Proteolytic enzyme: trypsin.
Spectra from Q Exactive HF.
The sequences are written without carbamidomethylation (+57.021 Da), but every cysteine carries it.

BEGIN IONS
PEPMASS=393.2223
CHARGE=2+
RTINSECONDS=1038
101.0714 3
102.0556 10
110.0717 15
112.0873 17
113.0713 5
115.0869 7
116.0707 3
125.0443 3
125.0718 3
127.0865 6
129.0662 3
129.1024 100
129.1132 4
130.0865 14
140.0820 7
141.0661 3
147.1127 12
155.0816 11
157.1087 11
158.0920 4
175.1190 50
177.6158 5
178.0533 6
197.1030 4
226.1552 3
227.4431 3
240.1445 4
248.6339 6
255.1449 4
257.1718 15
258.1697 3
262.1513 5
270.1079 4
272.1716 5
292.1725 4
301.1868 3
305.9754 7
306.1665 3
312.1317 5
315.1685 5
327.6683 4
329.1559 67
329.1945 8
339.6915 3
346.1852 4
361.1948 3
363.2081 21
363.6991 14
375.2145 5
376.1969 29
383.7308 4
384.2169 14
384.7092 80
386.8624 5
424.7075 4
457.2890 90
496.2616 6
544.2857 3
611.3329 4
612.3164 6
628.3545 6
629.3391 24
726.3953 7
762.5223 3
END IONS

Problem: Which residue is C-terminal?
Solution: Arginine (R)

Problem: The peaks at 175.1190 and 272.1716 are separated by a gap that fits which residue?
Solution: The gap is 97.0526, which matches proline (P), residue mass 97.0528.

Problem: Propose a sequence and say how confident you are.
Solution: RGDKGPR (confidence 98%)

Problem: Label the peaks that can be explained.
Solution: 457.2890: y4, 384.7092: prec-NH3^2+, 329.1559: b3, 175.1190: y1, 629.3391: y6, 112.0873: R-NH3 immonium, 384.2169: prec-H2O^2+, 157.1087: y1-H2O, 155.0816: int GP, 329.1945: y3, 612.3164: y6-NH3, 496.2616: b5-H2O, 127.0865: int GP-CO, 248.6339: b5-H2O^2+, 312.1317: b3-NH3, 315.1685: y6^2+, 272.1716: y2, 611.3329: b6, 158.0920: y1-NH3, 129.1132: a1, 197.1030: b2-NH3, 255.1449: y2-NH3, 306.1665: b6^2+

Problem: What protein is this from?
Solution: Collagen alpha-3(VI) chain (COL6A3, P12111), residues 2136 to 2142.

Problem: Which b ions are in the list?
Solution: b3 and b6.

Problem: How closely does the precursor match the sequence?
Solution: Expected m/z 393.2225; deviation -0.4 ppm.

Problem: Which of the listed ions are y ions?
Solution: y1, y2, y3, y4 and y6.